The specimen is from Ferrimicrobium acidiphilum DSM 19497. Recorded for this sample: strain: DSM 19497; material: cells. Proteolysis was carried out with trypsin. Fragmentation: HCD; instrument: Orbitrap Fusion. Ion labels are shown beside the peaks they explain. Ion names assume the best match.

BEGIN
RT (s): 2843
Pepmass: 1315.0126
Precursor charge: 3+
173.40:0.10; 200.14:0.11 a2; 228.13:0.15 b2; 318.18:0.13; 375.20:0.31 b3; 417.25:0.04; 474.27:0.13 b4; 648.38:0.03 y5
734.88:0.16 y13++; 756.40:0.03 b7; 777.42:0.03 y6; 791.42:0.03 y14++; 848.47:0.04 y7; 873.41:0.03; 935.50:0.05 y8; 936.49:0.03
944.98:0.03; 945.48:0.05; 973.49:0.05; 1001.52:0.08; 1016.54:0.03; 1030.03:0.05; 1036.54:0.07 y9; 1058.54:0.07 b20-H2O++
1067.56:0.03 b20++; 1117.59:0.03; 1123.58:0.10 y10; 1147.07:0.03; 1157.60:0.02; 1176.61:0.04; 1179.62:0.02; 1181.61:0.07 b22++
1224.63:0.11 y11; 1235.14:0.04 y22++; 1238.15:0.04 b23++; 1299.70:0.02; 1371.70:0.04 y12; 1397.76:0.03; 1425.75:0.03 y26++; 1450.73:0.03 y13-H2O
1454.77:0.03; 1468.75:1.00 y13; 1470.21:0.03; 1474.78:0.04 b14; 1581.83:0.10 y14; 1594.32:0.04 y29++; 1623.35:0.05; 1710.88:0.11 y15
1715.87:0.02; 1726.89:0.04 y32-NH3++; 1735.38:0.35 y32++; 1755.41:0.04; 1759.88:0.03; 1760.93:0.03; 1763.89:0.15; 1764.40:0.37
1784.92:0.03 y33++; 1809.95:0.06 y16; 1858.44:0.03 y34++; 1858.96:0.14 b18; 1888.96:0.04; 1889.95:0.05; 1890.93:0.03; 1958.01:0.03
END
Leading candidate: [+57.0215]-AVFVPNASYSGPVKPSLSQFVELPFTSTSAEFNVLR
Posterior probability: 0.65